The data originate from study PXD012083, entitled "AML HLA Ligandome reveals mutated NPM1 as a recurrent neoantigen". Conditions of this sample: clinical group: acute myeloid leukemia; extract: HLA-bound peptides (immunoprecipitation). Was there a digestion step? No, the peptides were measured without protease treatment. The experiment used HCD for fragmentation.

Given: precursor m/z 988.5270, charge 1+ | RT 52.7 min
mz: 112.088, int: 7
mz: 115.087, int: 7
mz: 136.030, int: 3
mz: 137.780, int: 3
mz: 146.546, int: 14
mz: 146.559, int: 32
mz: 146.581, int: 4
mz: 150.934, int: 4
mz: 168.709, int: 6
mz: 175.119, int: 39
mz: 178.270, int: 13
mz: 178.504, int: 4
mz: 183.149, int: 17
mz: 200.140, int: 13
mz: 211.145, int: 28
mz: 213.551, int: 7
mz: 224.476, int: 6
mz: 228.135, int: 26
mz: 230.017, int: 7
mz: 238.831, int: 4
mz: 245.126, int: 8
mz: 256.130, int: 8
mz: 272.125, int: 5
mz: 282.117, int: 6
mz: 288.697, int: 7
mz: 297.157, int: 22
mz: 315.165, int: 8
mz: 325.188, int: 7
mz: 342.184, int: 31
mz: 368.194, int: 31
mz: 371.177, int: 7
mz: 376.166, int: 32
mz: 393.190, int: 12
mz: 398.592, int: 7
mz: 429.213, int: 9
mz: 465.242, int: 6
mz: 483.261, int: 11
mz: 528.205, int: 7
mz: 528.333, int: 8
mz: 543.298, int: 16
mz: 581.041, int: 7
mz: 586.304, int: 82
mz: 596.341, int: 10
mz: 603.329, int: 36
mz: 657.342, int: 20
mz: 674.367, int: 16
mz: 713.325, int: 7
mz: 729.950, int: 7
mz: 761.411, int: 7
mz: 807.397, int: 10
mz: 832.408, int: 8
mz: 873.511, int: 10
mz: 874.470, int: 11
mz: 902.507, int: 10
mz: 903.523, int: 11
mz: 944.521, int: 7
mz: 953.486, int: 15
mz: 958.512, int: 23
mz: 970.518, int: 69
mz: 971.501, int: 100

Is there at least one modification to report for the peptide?
Negative.

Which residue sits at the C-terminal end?
Arginine, i.e. R.

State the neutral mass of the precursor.
987.520 Da; that is (m/z − 1.00728) times 1.

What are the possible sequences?
NLSAPIMSR
Chance of being right: 0.99

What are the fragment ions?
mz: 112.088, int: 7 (immonium R-NH3)
mz: 115.087, int: 7 (?)
mz: 136.030, int: 3 (?)
mz: 137.780, int: 3 (?)
mz: 146.546, int: 14 (?)
mz: 146.559, int: 32 (?)
mz: 146.581, int: 4 (?)
mz: 150.934, int: 4 (?)
mz: 168.709, int: 6 (?)
mz: 175.119, int: 39 (y1)
mz: 178.270, int: 13 (?)
mz: 178.504, int: 4 (?)
mz: 183.149, int: 17 (PI-CO internal)
mz: 200.140, int: 13 (a2)
mz: 211.145, int: 28 (PI internal)
mz: 213.551, int: 7 (?)
mz: 224.476, int: 6 (?)
mz: 228.135, int: 26 (b2)
mz: 230.017, int: 7 (?)
mz: 238.831, int: 4 (?)
mz: 245.126, int: 8 (?)
mz: 256.130, int: 8 (SAP internal)
mz: 272.125, int: 5 (?)
mz: 282.117, int: 6 (?)
mz: 288.697, int: 7 (?)
mz: 297.157, int: 22 (?)
mz: 315.165, int: 8 (b3)
mz: 325.188, int: 7 (?)
mz: 342.184, int: 31 (PIM internal)
mz: 368.194, int: 31 (b4-H2O)
mz: 371.177, int: 7 (?)
mz: 376.166, int: 32 (?)
mz: 393.190, int: 12 (y3)
mz: 398.592, int: 7 (?)
mz: 429.213, int: 9 (?)
mz: 465.242, int: 6 (b5-H2O)
mz: 483.261, int: 11 (b5)
mz: 528.205, int: 7 (?)
mz: 528.333, int: 8 (?)
mz: 543.298, int: 16 (?)
mz: 581.041, int: 7 (?)
mz: 586.304, int: 82 (y5-NH3)
mz: 596.341, int: 10 (b6)
mz: 603.329, int: 36 (y5)
mz: 657.342, int: 20 (y6-NH3)
mz: 674.367, int: 16 (y6)
mz: 713.325, int: 7 (?)
mz: 729.950, int: 7 (?)
mz: 761.411, int: 7 (y7)
mz: 807.397, int: 10 (?)
mz: 832.408, int: 8 (?)
mz: 873.511, int: 10 (?)
mz: 874.470, int: 11 (y8)
mz: 902.507, int: 10 (?)
mz: 903.523, int: 11 (?)
mz: 944.521, int: 7 (?)
mz: 953.486, int: 15 (?)
mz: 958.512, int: 23 (?)
mz: 970.518, int: 69 (parent-H2O)
mz: 971.501, int: 100 (parent-NH3)

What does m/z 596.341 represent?
Peak m/z 596.341 -> b6: the first 6 residues (NLSAPI), charge 1+.

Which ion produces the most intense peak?
mz=971.501; ion=parent-NH3; description=the whole peptide after loss of ammonia

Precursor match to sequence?
The theoretical value, m/z 988.5244, yields a relative error of +2.6 ppm.

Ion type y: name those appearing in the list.
y1, y3, y5, y6, y7 and y8.